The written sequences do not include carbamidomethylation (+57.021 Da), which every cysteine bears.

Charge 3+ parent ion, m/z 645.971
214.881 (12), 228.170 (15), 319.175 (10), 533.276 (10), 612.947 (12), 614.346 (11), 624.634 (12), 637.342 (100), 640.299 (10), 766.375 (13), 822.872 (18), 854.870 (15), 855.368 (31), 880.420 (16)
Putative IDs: {"VKM[Oxidation]EHDDGKNEPEHVR": 0.90}
Calculated mass: 1934.8905 Da; Cleavages seen: 6 of 15; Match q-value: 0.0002; Source protein: RRM domain-containing protein (100123675, A0A7M7PZM6); Protein positions: 2-17; Measured neutral mass: 1934.891 Da; Order taken from the database: M3-D7, G8-K9, P12-R16
Annotated peaks:
214.881 12 unassigned
228.170 15 b2
319.175 10 y5²⁺
533.276 10 y9²⁺
612.947 12 y15³⁺
614.346 11 unassigned
624.634 12 parent-CH4SO³⁺
637.342 100 y5
640.299 10 parent-NH3³⁺
766.375 13 y6
822.872 18 b14-H2O²⁺
854.870 15 y14²⁺
855.368 31 unassigned
880.420 16 y7

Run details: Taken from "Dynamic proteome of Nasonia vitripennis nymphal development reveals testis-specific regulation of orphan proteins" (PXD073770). Organism of origin: Nasonia vitripennis. The digestion used trypsin. Acquired on Q Exactive HF.